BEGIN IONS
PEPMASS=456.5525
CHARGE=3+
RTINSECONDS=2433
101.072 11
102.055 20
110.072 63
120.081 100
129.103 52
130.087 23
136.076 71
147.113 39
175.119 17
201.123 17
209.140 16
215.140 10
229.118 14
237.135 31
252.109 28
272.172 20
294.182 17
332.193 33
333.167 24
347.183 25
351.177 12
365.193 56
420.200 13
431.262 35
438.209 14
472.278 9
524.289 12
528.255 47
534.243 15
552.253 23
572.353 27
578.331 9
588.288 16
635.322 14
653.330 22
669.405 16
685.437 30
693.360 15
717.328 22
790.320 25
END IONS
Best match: HNIYM(+15.99)DFVGQK (confident)
Modified residues: oxidation on M5; Monoisotopic mass: 1366.6340 Da; Mass error: +1.2 ppm; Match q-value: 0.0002; Protein: Signal peptidase complex subunit 1 (A0A3Q0KBS6); Protein positions: 14-24; Protein's organism: Schistosoma mansoni; Measured neutral mass: 1366.636 Da
Peak annotations: [(147.113, "y1"), (332.193, "y3"), (431.262, "y4"), (578.331, "y5"), (693.360, "y6"), (347.183, "y6++"), (252.109, "b2"), (365.193, "b3"), (528.255, "b4"), (790.320, "b6"), (129.103, "y1-H2O"), (130.087, "y1-NH3"), (101.072, "imm(Q)"), (110.072, "imm(H)"), (120.081, "imm(F)"), (136.076, "imm(Y)")]
Looks chimeric with: HVNSNVEM(+15.99)FFK/3 at m/z 456.55, with b2 237.135, y2 294.182, b3 351.177, b4 438.209, b5 552.253, y4 588.288, y5 717.328

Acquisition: The sample was sourced from Schistosoma mansoni. Sample details: material: esophageal fragment; time: adult, 45 days after mouse infection. Enzymatic digestion was performed using trypsin.